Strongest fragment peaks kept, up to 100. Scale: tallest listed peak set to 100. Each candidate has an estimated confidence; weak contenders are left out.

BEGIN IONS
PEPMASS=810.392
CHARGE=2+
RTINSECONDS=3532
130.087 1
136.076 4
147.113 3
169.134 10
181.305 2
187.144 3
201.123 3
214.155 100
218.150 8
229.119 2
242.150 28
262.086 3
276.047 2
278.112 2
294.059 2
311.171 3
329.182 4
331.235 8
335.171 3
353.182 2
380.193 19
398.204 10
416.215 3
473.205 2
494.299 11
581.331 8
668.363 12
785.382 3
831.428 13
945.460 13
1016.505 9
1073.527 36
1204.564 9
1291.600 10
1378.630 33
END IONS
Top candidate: (cam)-ALSSMGANYSSYLAK
How sure: fair, 65%
Assigned peaks:
ion	m/z
y1-NH3+	130.09
imm(Y)	136.08
y1+	147.11
y2-NH3+	201.12
a2+	214.16
y2+	218.15
b2+	242.15
internal NY	278.11
b3-H2O+	311.17
b3+	329.18
y3+	331.24
b4-H2O+	398.20
b4+	416.22
y4+	494.30
y5+	581.33
y6+	668.36
y7+	831.43
y8+	945.46
y9+	1016.51
y10+	1073.53
y11+	1204.56
y12+	1291.60
y13+	1378.63

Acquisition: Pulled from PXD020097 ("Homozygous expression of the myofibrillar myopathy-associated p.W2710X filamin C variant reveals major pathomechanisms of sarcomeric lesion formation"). The specimen is from Mus musculus. The sample: material: soleus muscle fiber sarcoplasm, laser-microdissected; extract: tryptic digest. The digesting enzyme was trypsin. Measured on Q Exactive.